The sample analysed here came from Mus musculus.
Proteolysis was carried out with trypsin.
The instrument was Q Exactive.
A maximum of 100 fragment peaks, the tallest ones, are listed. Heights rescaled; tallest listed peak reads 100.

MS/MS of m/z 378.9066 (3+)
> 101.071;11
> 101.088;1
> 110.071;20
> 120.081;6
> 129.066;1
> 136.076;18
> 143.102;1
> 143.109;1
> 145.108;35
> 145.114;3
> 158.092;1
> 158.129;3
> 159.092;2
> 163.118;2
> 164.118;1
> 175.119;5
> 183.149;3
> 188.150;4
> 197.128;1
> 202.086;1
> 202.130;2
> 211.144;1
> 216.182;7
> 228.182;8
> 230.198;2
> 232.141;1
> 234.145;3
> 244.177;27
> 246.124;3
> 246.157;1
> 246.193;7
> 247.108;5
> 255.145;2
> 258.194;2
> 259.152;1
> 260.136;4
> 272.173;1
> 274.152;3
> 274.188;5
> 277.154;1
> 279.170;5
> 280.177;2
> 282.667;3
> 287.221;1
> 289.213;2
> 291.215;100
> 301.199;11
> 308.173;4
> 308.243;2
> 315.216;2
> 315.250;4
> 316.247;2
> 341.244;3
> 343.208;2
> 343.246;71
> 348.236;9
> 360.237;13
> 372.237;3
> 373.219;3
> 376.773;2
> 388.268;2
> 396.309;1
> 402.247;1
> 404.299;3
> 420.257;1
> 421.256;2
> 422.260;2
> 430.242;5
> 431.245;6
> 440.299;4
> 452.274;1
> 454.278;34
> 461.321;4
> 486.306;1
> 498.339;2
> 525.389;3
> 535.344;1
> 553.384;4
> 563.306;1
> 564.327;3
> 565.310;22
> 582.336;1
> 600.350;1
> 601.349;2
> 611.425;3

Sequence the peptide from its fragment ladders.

Precursor m/z = 378.9066, charge = 3+, neutral mass = 1133.698 Da.

y series, C-terminal residue first, counted from water plus a proton (19.018):
y1 291.215: +272.197 = K(+144.10)
y2 454.278: +163.063 = Y
y3 582.336: +128.058 = Q
Subtracting the last y ion from MH+: 552.37 = a stretch that the mass alone does not identify

b ladder from the N-terminus, baseline proton = 1.007:
b1 244.177: +243.170 = V with the terminal +144.10
b2 343.246: +99.069 = V
b3 440.299: +97.053 = P
b4 553.384: +113.085 = L/I
How far from the last b ion to MH+ minus water? 563.31 = a stretch that the mass alone does not identify

The spectrum matches (+144.10)-VVPLQYK(+144.10), whose calculated mass is 1133.705 Da. The masses do not tell L from I, so that choice is not read from the ladders.

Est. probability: 90%
Peak identities: 291.215 [y1] | 343.246 [b2] | 145.108 [whole tag] | 454.278 [y2] | 244.177 [b1] | 565.310 [y3-NH3] | 136.076 [Y immonium] | 101.071 [Q immonium] | 216.182 [a1] | 274.188 [y1-NH3] | 553.384 [b4] | 315.250 [a2] | 440.299 [b3] | 183.149 [PL-CO internal] | 525.389 [a4] | 564.327 [y3-H2O] | 197.128 [VP internal] | 582.336 [y3] | 211.144 [PL internal]